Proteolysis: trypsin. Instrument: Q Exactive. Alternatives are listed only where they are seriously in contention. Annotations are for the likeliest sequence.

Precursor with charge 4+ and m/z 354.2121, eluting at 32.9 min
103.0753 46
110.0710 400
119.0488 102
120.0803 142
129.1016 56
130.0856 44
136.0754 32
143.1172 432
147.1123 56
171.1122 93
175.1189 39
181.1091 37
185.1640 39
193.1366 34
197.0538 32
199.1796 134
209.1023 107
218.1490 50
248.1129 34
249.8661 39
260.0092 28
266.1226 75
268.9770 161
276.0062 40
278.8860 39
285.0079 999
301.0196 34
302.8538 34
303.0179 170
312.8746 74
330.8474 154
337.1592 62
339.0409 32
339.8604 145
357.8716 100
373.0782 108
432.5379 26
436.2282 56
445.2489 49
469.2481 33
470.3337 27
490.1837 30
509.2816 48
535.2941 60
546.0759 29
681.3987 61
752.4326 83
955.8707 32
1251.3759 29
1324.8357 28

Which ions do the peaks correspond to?
y1 +K	147.1123
y2 +A	218.1490
y4 +NH	469.2481
y6 +VL	681.3987
y7 +A	752.4326
y8^2 +H	445.2489
y10^2 +GA	509.2816
y10^3	339.8604
b2 +AV	171.1122
y1-H2O	129.1016
y1-NH3	130.0856
a2	143.1172
int(GAH)	266.1226
int(GAHA)	337.1592
int(LNHA)	436.2282
H immonium	110.0710

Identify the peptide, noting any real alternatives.
AVLLGAHAVLNHAK (prob. 99%)